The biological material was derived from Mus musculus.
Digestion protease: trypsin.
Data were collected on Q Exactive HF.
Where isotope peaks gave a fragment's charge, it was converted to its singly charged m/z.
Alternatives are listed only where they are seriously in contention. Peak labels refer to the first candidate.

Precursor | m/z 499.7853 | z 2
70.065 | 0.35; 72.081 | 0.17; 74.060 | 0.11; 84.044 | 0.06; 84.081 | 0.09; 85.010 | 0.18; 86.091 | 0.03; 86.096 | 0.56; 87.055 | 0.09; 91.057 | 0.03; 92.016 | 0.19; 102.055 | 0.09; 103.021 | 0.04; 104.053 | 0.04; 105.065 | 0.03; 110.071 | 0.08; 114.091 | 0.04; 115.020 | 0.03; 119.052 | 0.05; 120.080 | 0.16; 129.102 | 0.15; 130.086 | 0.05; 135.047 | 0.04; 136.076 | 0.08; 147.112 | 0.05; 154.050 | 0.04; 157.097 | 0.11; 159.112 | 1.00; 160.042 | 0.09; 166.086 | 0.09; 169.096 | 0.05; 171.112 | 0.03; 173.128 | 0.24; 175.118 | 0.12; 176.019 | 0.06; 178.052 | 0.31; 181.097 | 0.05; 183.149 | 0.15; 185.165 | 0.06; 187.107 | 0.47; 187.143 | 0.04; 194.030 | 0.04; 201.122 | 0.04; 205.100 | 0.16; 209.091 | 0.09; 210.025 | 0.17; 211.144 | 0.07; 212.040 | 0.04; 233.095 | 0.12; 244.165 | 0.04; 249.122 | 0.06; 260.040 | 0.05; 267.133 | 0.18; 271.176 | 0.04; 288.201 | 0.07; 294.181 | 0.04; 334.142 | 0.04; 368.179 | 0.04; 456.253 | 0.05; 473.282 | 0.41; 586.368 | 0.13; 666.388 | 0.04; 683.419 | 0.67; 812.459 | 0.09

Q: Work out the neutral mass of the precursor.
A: From (m/z − 1.00728) × 2 we get 997.556 Da.

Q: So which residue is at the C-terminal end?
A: Residue: arginine (R).

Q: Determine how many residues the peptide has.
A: Length: 9 residues.

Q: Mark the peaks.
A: 159.112 a2, 683.419 y6, 86.096 immonium L/I, 187.107 b2, 473.282 y4, 70.065 immonium P, 72.081 immonium V, 183.149 internal PI-CO, 586.368 y5, 175.118 y1, 812.459 y7, 102.055 immonium E, 288.201 y2, 211.144 internal PI, 84.044 immonium E-H2O, 169.096 b2-H2O, 456.253 y4-NH3, 666.388 y6-NH3, 271.176 y2-NH3, 171.112 internal IG

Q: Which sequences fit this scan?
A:
#1 SVEPIGQLR (almost certain, 99%)